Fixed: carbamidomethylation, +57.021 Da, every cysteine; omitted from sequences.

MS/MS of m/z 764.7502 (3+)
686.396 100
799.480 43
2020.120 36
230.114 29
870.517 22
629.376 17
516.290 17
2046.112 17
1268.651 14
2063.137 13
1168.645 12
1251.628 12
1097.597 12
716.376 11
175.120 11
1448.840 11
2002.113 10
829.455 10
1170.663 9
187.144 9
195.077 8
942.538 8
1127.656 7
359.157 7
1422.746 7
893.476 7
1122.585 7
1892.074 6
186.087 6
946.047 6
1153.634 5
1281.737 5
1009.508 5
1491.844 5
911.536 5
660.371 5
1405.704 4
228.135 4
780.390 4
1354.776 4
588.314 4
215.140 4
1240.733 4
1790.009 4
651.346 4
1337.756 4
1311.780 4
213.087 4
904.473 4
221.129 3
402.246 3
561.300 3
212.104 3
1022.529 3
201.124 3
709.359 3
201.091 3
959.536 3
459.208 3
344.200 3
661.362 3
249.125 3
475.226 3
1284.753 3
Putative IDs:
1. TQETDLLHAIEK(carb)ALGINQVR [probable]
PTMs: carbamylation on K12
Mass error: +2.4 ppm
Matched intensity: 57%
Bonds covered: 14 of 19
Stretches of unproven order: T1-Q2, T4-L7, Q18-V19
Annotated peaks: y1 = 175.120, b2-H2O = 212.104, b2-NH3 = 213.087, IN internal = 228.135, b2 = 230.114, b3 = 359.157, y3 = 402.246, ETDL internal = 459.208, y4 = 516.290, y5 = 629.376, y6 = 686.396, y7 = 799.480, y8 = 870.517, b9 = 1009.508, b10 = 1122.585, y10-NH3 = 1153.634, y10 = 1170.663, b11 = 1251.628, y12-NH3 = 1337.756, y12 = 1354.776, b12-NH3 = 1405.704, y13 = 1491.844, y18-NH3 = 2046.112, y18 = 2063.137

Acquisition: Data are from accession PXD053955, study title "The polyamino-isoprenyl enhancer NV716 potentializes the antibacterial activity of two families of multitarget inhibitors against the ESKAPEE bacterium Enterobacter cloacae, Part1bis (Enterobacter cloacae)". Sample: Enterobacter cloacae. Experimental condition: strain: ATCC 23355; material: cell lysate; extract: streptavidin enrichment of click-labelled proteins. Proteins were digested with trypsin. Recorded on Q Exactive Plus. Fragment m/z values are singly charged equivalents where a charge could be assigned, and as recorded otherwise.